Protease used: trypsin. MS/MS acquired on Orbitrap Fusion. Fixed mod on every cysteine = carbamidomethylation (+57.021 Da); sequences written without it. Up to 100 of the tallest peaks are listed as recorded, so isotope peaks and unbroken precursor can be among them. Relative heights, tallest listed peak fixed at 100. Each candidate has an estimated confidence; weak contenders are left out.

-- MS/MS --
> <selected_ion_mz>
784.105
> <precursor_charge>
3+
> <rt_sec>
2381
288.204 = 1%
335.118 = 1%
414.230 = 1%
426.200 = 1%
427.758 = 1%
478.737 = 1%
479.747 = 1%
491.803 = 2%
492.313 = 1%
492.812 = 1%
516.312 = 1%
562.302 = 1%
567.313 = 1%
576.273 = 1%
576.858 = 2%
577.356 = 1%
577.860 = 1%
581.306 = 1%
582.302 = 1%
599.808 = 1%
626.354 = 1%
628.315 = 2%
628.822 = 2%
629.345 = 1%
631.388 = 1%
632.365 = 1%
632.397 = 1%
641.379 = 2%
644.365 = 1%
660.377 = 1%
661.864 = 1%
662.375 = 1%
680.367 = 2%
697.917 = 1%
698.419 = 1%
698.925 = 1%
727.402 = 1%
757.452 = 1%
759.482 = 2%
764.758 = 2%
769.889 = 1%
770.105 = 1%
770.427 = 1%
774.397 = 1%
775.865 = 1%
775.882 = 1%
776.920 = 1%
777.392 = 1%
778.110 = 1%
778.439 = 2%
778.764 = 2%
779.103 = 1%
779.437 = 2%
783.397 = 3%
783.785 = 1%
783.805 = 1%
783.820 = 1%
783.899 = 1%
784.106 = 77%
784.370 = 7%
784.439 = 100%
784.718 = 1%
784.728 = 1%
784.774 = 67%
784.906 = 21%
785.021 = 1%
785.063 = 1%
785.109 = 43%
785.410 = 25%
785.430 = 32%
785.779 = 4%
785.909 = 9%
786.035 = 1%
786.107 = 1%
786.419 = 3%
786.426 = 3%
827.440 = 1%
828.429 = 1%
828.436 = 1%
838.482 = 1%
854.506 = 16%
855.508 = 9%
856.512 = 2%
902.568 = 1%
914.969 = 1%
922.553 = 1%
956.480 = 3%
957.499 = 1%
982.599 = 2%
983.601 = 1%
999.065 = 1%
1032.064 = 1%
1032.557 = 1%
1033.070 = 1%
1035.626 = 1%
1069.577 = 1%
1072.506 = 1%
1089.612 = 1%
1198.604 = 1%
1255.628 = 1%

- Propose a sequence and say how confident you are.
  RPTPEVFEIEGLKPIQVEIR (firm)

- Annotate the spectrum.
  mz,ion
288.204,y2
516.312,y4
644.365,y5
757.452,y6
854.506,y7
427.758,y7^2
982.599,y8
491.803,y8^2
576.858,y10^2
641.379,y11^2
697.917,y12^2
581.306,b5
680.367,b6
827.440,b7
414.230,b7^2
956.480,b8
478.737,b8^2
1069.577,b9
1198.604,b10
599.808,b10^2
1255.628,b11
628.315,b11^2
1032.064,b18^2
626.354,y5-18
632.365,y11-18^2
778.110,parent-18^3
778.439,parent-17^3
784.106,parent^3
567.313,int(PIQVE)
577.356,y10^2 M+1
577.860,y10^2 M+2
628.822,b11^2 M+1
698.419,y12^2 M+1
698.925,y12^2 M+2
784.439,parent^3 M+1
784.774,parent^3 M+2
828.436,b7 M+1
855.508,y7 M+1
856.512,y7 M+2
983.601,y8 M+1
1032.557,b18^2 M+1
Probably mixed in: DMASELYKPFVIR, 2+, precursor 784.91. Ions: y5 631.388, y6 759.482, y7 922.553, y8 1035.626